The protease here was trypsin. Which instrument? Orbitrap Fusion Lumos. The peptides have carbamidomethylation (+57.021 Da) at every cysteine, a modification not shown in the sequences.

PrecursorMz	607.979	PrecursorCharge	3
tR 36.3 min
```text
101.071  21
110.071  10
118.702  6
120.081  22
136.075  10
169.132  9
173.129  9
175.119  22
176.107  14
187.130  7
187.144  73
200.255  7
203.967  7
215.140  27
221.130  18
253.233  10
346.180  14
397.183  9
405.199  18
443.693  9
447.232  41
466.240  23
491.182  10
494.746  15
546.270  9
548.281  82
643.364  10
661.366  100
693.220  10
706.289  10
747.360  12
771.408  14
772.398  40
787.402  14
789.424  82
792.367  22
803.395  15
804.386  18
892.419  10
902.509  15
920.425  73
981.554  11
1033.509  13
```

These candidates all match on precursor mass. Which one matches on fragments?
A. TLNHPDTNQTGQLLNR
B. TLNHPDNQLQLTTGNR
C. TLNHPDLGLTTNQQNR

Answer: B, TLNHPDNQLQLTTGNR.

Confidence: firm, 99%
Matched peaks:
  175.12 y1
  447.23 y4
  548.28 y5
  661.37 y6
  789.42 y7
  902.51 y8
  215.14 b2
  466.24 b4
  792.37 b7
  920.43 b8
  1033.51 b9
  771.41 y7-H2O
  772.40 y7-NH3
  546.27 b5-NH3
  187.14 a2
  101.07 imm(Q)
  110.07 imm(H)